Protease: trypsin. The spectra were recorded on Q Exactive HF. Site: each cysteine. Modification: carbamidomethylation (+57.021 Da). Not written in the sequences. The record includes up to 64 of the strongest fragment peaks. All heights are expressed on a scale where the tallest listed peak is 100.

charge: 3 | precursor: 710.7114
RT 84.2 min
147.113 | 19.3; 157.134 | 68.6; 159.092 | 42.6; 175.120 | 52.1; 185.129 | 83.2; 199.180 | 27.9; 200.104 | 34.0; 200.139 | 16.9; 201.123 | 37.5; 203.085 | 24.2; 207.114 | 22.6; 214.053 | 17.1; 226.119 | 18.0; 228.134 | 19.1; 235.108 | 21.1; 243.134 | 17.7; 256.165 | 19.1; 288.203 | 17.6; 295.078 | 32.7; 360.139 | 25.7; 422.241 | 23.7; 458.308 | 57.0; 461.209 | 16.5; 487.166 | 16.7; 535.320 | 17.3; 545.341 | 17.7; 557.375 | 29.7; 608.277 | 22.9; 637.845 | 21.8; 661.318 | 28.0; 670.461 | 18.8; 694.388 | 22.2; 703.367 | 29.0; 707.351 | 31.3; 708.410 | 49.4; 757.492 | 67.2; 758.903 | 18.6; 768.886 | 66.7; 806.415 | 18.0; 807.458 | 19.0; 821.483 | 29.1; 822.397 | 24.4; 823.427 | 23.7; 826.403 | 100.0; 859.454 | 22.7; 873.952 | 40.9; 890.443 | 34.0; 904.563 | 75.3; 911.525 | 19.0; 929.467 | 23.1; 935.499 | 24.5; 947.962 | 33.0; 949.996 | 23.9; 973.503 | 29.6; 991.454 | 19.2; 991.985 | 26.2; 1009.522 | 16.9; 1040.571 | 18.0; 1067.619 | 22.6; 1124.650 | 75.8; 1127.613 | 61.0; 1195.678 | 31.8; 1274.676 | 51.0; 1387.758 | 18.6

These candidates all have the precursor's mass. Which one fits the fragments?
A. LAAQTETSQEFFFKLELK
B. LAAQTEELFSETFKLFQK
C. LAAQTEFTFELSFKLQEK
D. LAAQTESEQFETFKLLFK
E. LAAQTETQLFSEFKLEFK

Option: B; peptide: LAAQTEELFSETFKLFQK. Matched ions (b and y): 7 for A, 16 for B, 7 for C, 7 for D and 7 for E.

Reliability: 99%
Peak assignments: y1 at 147.11, y3 at 422.24, y4 at 535.32, y7 at 911.53, y8 at 1040.57, y9 at 1127.61, y10 at 1274.68, y10 2+ at 637.85, y11 at 1387.76, y11 2+ at 694.39, y12 2+ at 758.90, y13 2+ at 823.43, y14 2+ at 873.95, y16 2+ at 973.50, b2 at 185.13, b3 at 256.17, y15-NH3 2+ at 929.47, a2 at 157.13, TEE internal at 360.14
Further peaks fit a co-eluting peptide: M(ox)M(ox)GYFSLVGLLR, 2+, precursor 709.86. Ions: y1 at 175.12, y2 at 288.20, b2 at 295.08, y4 at 458.31, y5 at 557.38, y6 at 670.46, y7 at 757.49, y8 at 904.56, y9 at 1067.62, y10 at 1124.65